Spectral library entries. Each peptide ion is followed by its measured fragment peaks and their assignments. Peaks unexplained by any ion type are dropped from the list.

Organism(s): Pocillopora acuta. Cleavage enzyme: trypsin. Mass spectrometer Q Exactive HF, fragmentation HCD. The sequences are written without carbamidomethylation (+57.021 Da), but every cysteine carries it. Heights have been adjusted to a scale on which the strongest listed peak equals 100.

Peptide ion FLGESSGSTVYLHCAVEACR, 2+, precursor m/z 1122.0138
    1982.881 = 12 y18
    1796.811 = 28 y16
    1709.780 = 28 y15
    1622.740 = 29 y14
    1609.738 = 6 b15
    1565.718 = 15 y13
    1538.702 = 8 b14
    1478.688 = 28 y12
    1378.650 = 34 b13
    1377.638 = 31 y11
    1278.570 = 97 y10
    1128.510 = 5 b11
    1115.508 = 55 y9
    1113.013 = 21 p-18^2
    1048.485 = 10 y19^2
    1002.423 = 100 y8
    991.941 = 36 y18^2
    982.943 = 5 y18-18^2
    965.458 = 7 b10
    963.433 = 6 y17^2
    947.446 = 10 b10-18
    898.905 = 19 y16^2
    865.364 = 57 y7
    855.388 = 12 y15^2
    848.365 = 8 b9-18
    812.369 = 7 y14^2 13C
    811.875 = 6 y14^2
    783.371 = 5 y13^2
    765.344 = 6 b8
    705.333 = 28 y6
    634.299 = 12 y5
    535.229 = 27 y4
    534.262 = 6 b5
    447.226 = 8 b4
    406.185 = 24 y3
    335.149 = 9 y2
    318.181 = 9 b3
    274.104 = 5 int GES
    261.159 = 16 b2
    233.165 = 24 a2
    175.119 = 14 y1
How sure: 99%

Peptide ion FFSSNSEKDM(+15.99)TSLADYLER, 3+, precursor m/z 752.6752
    1329.608 = 14 y11
    1265.605 = 15 y11-64
    1150.577 = 42 y10-64
    1067.539 = 19 y9
    981.441 = 50 y17^2
    972.936 = 14 y17-17^2
    972.428 = 9 y17-18^2
    966.490 = 28 y8
    949.446 = 35 y17-64^2
    937.916 = 13 y16^2
    894.414 = 9 y15^2
    879.459 = 25 y7
    837.386 = 10 y14^2
    766.374 = 51 y6
    729.349 = 9 y12^2
    695.336 = 29 y5
    580.311 = 41 y4
    417.252 = 8 y3
    304.163 = 8 y2
    295.144 = 29 b2
    277.154 = 9 int YL
    267.149 = 100 a2
    249.160 = 12 int YL-28
    235.108 = 15 int FS
    207.113 = 10 int FS-28
    175.119 = 29 y1
How sure: 99%

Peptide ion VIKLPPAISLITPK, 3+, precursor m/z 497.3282
    1036.648 = 9 y10
    939.585 = 8 y9
    842.540 = 10 y8
    771.500 = 22 y7
    719.482 = 61 b7
    691.486 = 8 a7
    658.413 = 93 y6
    571.384 = 19 y5
    551.393 = 14 b5
    518.824 = 30 y10^2
    470.300 = 8 y9^2
    458.297 = 26 y4
    454.339 = 30 b4
    440.289 = 12 y4-18
    436.332 = 10 b4-18
    415.257 = 9 int SLIT
    379.235 = 14 int LPPA
    345.213 = 37 y3
    324.726 = 10 b6^2
    314.208 = 9 int ISL
    276.200 = 9 b5^2
    266.150 = 12 int PPA
    244.165 = 100 y2
    226.155 = 16 y2-18
    213.160 = 15 b2
    185.165 = 43 a2
    147.113 = 31 y1
    130.087 = 19 y1-17
    129.102 = 99 y1-18
How sure: 99%